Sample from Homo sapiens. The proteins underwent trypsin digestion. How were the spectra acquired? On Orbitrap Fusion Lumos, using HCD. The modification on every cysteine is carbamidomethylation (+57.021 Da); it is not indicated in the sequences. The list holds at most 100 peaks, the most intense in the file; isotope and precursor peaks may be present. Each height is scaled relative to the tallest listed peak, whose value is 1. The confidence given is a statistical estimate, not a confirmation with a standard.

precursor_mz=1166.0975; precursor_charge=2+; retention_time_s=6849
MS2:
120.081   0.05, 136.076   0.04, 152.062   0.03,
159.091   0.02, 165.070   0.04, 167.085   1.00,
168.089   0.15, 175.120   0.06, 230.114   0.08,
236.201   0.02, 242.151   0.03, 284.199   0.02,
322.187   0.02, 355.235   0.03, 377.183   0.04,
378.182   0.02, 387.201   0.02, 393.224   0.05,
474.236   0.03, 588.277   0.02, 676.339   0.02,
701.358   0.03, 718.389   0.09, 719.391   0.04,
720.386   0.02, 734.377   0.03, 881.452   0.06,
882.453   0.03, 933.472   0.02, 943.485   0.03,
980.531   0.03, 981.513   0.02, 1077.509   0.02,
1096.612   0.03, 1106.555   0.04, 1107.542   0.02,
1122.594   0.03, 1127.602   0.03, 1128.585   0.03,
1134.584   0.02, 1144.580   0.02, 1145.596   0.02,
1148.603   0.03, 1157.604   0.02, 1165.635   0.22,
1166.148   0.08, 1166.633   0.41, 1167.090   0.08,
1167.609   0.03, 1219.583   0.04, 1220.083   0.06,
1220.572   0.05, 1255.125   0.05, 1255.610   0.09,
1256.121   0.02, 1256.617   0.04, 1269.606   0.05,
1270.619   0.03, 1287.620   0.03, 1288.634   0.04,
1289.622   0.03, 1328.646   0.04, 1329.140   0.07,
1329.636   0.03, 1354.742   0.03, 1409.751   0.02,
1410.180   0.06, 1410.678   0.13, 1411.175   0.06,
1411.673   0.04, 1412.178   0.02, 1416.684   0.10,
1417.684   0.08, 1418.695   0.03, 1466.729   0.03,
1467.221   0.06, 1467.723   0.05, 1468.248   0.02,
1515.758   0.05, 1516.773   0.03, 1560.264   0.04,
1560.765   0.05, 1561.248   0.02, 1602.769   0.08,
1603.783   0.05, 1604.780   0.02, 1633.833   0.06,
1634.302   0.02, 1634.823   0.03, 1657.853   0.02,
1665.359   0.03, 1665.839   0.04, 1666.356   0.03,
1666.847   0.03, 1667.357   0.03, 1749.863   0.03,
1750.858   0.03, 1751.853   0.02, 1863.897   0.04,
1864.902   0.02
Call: LGLALNFSVFYYEILNSPDR - 99%
Modified residues: none; Elemental formula: C110H163N25O31; Error: -6.1 ppm; Bond coverage: 15 of 19; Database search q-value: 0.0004; Taxon: Homo sapiens; Measured neutral mass: 2330.180 Da; Residues whose order the peaks leave open: L1-L3, E13-I14, P18-D19
Assigned peaks: 1416.684 is y11, 1602.769 is y13, 1417.684 is y11 M+1, 175.120 is y1, 1603.783 is y13 M+1, 120.081 is imm F, 1515.758 is y12, 1269.606 is y10, 1863.897 is y15, 136.076 is imm Y, 1106.555 is y9, 1749.863 is y14, 701.358 is y6, 1270.619 is y10 M+1, 355.235 is b4, 1750.858 is y14 M+1, 943.485 is y8, 474.236 is y4, 1418.695 is y11 M+2, 1516.773 is y12 M+1, 1604.780 is y13 M+2, 1864.902 is y15 M+1, 284.199 is b3, 387.201 is y3, 588.277 is y5, 1751.853 is y14 M+2, 1157.604 is prec-NH3^2